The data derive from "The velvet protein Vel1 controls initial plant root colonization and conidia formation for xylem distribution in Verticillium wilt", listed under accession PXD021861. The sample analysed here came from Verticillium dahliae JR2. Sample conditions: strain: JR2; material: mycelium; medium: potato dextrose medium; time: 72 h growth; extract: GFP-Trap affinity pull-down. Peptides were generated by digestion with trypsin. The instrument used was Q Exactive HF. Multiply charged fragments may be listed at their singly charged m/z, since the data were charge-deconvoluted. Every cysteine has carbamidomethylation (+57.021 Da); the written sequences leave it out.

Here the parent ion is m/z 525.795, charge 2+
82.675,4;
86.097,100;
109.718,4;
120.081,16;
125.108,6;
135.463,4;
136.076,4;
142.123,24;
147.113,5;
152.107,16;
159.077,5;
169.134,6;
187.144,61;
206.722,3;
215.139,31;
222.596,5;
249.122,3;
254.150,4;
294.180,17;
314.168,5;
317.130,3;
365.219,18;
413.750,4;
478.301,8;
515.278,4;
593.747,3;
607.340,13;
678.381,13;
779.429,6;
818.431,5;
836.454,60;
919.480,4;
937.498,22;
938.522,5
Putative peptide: LTGTAELAFK (confident, 99%)
Molecular formula: C48H79N11O15
Intensity explained: 78%
Order taken from the database: none
Annotated peaks:
86.097,imm. L/I
187.144,a2
836.454,y8
215.139,b2
937.498,y9
365.219,y3
294.180,y2
120.081,imm. F
678.381,y6
607.340,y5
478.301,y4
779.429,y7
147.113,y1
159.077,int. TG
254.150,b3-H2O
919.480,y9-H2O